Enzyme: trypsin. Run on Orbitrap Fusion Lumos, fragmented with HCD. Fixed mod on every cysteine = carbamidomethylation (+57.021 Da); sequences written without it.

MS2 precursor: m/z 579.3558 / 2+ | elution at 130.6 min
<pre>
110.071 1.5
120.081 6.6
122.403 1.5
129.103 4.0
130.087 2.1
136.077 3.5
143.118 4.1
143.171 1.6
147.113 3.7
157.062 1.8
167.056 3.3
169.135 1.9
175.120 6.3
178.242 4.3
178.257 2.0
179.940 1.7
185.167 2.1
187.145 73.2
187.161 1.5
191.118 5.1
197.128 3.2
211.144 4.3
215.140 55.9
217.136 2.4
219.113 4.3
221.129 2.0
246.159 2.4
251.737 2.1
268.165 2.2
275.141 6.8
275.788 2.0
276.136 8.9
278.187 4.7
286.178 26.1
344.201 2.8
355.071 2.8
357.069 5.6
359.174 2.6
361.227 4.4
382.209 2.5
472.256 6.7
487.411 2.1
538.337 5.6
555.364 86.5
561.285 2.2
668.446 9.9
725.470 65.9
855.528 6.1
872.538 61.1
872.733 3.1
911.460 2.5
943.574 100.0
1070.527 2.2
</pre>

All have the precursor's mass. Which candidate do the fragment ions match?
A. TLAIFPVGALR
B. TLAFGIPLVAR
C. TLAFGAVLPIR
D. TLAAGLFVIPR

Answer: B, TLAFGIPLVAR.

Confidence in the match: very strong, 99%
Ions assigned: y1 = 175.120 | y2 = 246.159 | y5 = 555.364 | y5^2 = 278.187 | y6 = 668.446 | y7 = 725.470 | y8 = 872.538 | y9 = 943.574 | b2 = 215.140 | b3 = 286.178 | y5-17 = 538.337 | b2-18 = 197.128 | b3-18 = 268.165 | b5-18 = 472.256 | a2 = 187.145 | internal AF-28 = 191.118 | internal IP = 211.144 | internal AF = 219.113 | internal AFG = 276.136 | F immonium = 120.081